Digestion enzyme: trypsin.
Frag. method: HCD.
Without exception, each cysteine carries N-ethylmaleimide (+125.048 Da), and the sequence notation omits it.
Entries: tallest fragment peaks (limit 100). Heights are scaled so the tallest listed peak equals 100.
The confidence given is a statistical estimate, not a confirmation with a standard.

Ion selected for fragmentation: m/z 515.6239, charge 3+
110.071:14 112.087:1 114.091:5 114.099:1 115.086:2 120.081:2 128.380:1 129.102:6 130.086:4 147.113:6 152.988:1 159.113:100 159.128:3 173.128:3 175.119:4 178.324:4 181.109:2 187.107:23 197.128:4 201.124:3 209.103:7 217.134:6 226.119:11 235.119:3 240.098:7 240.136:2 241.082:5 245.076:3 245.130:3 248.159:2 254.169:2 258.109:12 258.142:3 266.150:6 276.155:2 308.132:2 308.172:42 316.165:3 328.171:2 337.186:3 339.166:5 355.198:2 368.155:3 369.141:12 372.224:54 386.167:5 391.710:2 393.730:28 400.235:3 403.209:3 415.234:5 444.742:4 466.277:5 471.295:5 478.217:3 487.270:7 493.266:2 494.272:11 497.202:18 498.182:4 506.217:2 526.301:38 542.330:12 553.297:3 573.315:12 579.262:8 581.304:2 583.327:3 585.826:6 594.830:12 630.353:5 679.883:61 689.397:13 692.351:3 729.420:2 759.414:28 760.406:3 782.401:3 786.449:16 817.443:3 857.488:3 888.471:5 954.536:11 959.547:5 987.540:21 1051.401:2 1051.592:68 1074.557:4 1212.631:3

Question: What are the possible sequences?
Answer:
1) SVVAHPPAPFAVPQK | 99%

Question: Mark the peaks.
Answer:
- 110.071: H immonium
- 120.081: F immonium
- 129.102: y1-18
- 130.086: y1-17
- 147.113: y1
- 159.113: a2
- 181.109: AH-28 internal
- 187.107: b2
- 197.128: VP internal
- 209.103: AH internal
- 217.134: PF-28 internal
- 226.119: PQ internal
- 235.119: HP internal
- 245.130: PF internal
- 258.142: y2-17
- 266.150: PPA internal
- 308.172: VAH internal
- 316.165: APF internal
- 355.198: y3-17
- 372.224: y3
- 393.730: y7^2
- 403.209: AHPP internal
- 415.234: PFAV internal
- 466.277: a5
- 471.295: y4
- 493.266: b10-18^2
- 494.272: b5
- 526.301: y10^2
- 542.330: y5
- 573.315: b6-18
- 583.327: PAPFAV internal
- 594.830: y11^2
- 630.353: y12^2
- 679.883: y13^2
- 689.397: y6
- 729.420: y14^2
- 759.414: b8
- 786.449: y7
- 857.488: y8
- 954.536: y9
- 1051.592: y10